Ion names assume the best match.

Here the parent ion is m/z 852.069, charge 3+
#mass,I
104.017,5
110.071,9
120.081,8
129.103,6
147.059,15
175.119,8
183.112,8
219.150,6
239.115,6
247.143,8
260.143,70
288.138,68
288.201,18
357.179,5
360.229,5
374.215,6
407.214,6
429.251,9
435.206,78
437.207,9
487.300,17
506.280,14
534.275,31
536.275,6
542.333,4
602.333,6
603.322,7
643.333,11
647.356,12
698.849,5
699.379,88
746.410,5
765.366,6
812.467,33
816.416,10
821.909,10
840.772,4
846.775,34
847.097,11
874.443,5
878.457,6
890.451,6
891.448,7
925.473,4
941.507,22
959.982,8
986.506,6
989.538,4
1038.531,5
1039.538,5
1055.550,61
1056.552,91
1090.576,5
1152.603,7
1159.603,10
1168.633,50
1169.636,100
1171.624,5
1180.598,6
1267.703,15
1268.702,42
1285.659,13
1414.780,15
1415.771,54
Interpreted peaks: y1 +R 175.119 | y2 +I 288.201 | y8 986.506 | y11 +PTT 1285.659 | y11^2+ 643.333 | y13^2+ +DE 765.366 | y14^2+ +L 821.909 | y15^2+ +I 878.457 | y16^2+ +Y 959.982 | y12-H2O^2+ 698.849 | Imm-H 110.071 | Imm-F 120.081
Candidate: DTGNTFYILDEPTTGLHFEDIR (confidence 90%)
Elemental formula: C114H168N28O39
Monoisotopic mass: 2553.2023 Da
Explained intensity: 9%
Bond coverage: 8 of 21
Protein match: UvrABC system protein A (Celly_2782, F0RB22)
Location: 850-871

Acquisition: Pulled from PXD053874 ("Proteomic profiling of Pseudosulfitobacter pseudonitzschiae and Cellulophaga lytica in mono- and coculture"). The study's record names Cellulophaga lytica and Pseudosulfitobacter pseudonitzschiae. Recorded for this sample: material: cells from agar colonies; medium: RMAR agar (1.2% agar). The sample was digested using trypsin. MS/MS on Orbitrap Exploris 480, fragmentation by HCD.